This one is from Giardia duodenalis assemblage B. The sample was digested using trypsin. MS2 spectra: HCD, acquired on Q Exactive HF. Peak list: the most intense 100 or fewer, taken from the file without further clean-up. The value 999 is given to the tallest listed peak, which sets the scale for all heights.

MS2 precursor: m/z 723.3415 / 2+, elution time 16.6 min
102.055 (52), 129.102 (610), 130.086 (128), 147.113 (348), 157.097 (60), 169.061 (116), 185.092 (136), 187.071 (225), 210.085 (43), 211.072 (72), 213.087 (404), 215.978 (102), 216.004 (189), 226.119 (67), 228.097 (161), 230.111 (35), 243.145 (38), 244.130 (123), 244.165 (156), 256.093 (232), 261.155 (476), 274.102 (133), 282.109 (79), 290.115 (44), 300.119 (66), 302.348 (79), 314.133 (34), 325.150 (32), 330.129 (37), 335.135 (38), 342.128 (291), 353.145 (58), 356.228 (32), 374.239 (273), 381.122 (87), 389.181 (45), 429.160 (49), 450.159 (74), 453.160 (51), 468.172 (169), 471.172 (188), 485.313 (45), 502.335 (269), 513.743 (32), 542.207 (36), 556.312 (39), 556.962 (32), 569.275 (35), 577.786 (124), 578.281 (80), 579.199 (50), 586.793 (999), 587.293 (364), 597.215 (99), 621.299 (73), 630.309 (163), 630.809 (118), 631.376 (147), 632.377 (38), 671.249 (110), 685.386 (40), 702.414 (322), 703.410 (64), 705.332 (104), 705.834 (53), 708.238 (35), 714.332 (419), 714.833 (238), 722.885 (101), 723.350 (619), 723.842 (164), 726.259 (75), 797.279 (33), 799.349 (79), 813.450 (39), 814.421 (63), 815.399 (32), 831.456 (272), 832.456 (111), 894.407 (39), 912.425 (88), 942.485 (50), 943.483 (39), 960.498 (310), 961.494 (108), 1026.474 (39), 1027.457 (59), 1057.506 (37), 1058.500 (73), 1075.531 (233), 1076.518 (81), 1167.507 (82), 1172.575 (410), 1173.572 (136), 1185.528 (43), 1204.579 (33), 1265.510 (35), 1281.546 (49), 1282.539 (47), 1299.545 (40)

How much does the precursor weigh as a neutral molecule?
Applying (m/z − 1.00728) × 2 yields 1444.668 Da.

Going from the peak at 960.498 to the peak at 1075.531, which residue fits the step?
A gap of 115.033 fits aspartate (D), residue mass 115.027.

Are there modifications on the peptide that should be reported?
No, none to report.

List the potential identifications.
1. EGSPDEEAEKLNK - 99%

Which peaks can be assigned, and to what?
mz,ion
586.793,y10++
129.102,y1-H2O
261.155,y2
714.332,prec-H2O++
1172.575,y10
213.087,internal PD
587.293,y10++ isotope
147.113,y1
702.414,y6
960.498,y8
342.128,internal PDE
374.239,y3
831.456,y7
502.335,y4
714.833,prec-H2O++ isotope
1075.531,y9
256.093,b3-H2O
187.071,b2
471.172,internal PDEE
468.172,b5-H2O
630.309,y11++
631.376,y5
185.092,internal SP
1173.572,y10 isotope
274.102,b3
130.086,y1-NH3
577.786,y10-H2O++
244.130,y2-NH3
630.809,y11++ isotope
169.061,b2-H2O
832.456,y7 isotope
671.249,internal PDEEAE
961.494,y8 isotope
597.215,b6-H2O
1167.507,b11-H2O
282.109,internal SPD-H2O
726.259,b7-H2O
621.299,y11-H2O++
1058.500,y9-NH3
300.119,internal SPD
157.097,internal SP-CO
353.145,b4-H2O
102.055,a1
942.485,y8-H2O
1281.546,b12-H2O
429.160,internal SPDE
1282.539,b12-H2O isotope
485.313,y4-NH3
1185.528,b11
685.386,y6-NH3
813.450,y7-H2O
943.483,y8-H2O isotope
243.145,y2-H2O
632.377,y5 isotope
1057.506,y9-H2O
330.129,internal EEA
542.207,internal PDEEA
356.228,y3-H2O